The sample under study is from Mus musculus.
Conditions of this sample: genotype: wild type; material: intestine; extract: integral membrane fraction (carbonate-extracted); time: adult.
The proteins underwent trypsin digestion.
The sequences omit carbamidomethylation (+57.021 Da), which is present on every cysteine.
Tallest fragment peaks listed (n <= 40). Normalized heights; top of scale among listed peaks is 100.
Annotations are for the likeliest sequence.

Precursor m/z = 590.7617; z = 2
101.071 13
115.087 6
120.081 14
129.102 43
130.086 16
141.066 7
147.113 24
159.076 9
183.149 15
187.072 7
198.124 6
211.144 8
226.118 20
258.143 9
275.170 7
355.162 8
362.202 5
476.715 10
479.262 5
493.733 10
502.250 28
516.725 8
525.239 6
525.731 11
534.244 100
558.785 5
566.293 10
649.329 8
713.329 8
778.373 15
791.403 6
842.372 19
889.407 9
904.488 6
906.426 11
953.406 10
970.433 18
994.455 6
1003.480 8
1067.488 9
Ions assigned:
y(1): 147.113
y(2): 275.170
y(3): 362.202
y(9): 994.455
b(2): 187.072
y(1)-18: 129.102
y(1)-17: 130.086
y(2)-17: 258.143
a(2): 159.076
immonium Q: 101.071
Call: GEDGSELMSQK
Chance of being right: 90%
Could also be: n/a
PTMs: none | Molecular formula: C46H77N13O21S | Monoisotopic mass: 1179.5078 Da | Precursor error: +0.9 ppm | Share of listed intensity explained: 25% | Bond coverage: 4 of 10 | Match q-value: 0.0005 | From protein: Nuclear transcription factor, X-box binding-like 1 (Nfxl1, E9Q8I7) | Location: 80-90 | Taxon: Mus musculus | Neutral mass: 1179.509 Da | Stretches of unproven order: G1-E2, D3-M8
Further peaks fit a co-eluting peptide: LPQEM(ox)SGFQK/2 at m/z 590.79, with b(2) 211.144, y(4) 479.262, y(5) 566.293, y(6) 713.329, y(7) 842.372, y(8) 970.433, y(9) 1067.488